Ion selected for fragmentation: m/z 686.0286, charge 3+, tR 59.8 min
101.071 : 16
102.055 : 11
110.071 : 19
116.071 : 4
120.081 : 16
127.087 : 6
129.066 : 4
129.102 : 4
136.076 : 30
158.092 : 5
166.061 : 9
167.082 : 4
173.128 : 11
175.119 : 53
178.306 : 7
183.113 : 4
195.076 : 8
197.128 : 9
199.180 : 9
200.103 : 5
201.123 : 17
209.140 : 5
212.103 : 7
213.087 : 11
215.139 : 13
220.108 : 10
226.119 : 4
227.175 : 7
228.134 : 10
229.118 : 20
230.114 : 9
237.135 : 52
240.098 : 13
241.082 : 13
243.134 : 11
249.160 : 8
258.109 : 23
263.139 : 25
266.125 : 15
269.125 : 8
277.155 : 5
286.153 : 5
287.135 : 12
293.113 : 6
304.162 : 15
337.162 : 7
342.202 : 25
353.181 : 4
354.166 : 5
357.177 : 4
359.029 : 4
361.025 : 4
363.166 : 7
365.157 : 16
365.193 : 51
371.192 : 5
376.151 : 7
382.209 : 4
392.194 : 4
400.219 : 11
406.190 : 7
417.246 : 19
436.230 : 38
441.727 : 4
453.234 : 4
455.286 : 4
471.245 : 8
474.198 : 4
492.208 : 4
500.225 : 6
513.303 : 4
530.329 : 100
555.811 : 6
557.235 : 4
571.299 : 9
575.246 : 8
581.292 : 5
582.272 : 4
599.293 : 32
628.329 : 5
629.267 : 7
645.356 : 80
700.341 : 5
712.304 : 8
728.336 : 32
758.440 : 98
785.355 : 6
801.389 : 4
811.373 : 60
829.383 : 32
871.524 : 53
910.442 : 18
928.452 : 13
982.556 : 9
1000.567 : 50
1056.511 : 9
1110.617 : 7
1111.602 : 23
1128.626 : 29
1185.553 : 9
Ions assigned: y_1 +R 175.119 | y_2 +E 304.162 | y_3 +L 417.246 | y_4 +L 530.329 | y_5 +D 645.356 | y_6 +L 758.440 | y_7 +I 871.524 | y_8 +E 1000.567 | y_9 +Q 1128.626 | b_2 +VH 237.135 | b_3 +Q 365.193 | b_4 +A 436.230 | b_5 +Y 599.293 | b_6 +E 728.336 | b_7 +T 829.383 | b_8 +V 928.452 | b_9 +Q 1056.511 | b_10 +E 1185.553 | y_1-NH3 158.092 | y_2-H2O 286.153 | y_2-NH3 287.135 | y_3-NH3 400.219 | y_4-NH3 513.303 | y_5-NH3 628.329 | y_8-H2O 982.556 | y_9-H2O 1110.617 | y_9-NH3 1111.602 | y_9-H2O++ 555.811 | b_5-NH3 582.272 | b_7-H2O 811.373 | b_7-H2O++ 406.190 | b_8-H2O 910.442 | a_2 209.140 | a_5 571.299 | a_6 700.341 | a_7 801.389 | internal TV-CO 173.128 | internal TV-H2O 183.113 | internal IL-CO 199.180 | internal QA 200.103 | internal TV 201.123 | internal EI-CO 215.139 | internal IL 227.175 | internal VQ 228.134 | internal LD 229.118 | internal QE-CO 230.114 | internal QE-H2O 240.098 | internal EI 243.134 | internal QE 258.109 | internal HQ 266.125 | internal YE 293.113 | internal HQA 337.162 | internal ILD 342.202 | internal QEI-H2O 353.181 | internal VQE 357.177 | internal QAY 363.166 | internal QEI 371.192 | internal ILDL 455.286 | internal EILD 471.245 | internal QAYE 492.208 | internal HQAY 500.225 | immonium Q 101.071 | immonium E 102.055 | immonium H 110.071 | immonium Y 136.076
Peptide: VHQAYETVQEILDLLER
Chance of being right: 0.99
Molecular formula: C91H146N24O30; Precursor mass error: +0.1 ppm; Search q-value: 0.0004; From protein: Laminin subunit gamma-1 (O3P69_006102, A0AAW0U5X4); Residues: 1556-1572

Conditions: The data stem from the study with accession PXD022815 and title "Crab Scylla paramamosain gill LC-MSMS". The analysed material came from Scylla paramamosain. Protein cleavage by trypsin. These are HCD spectra acquired on Orbitrap Fusion Lumos.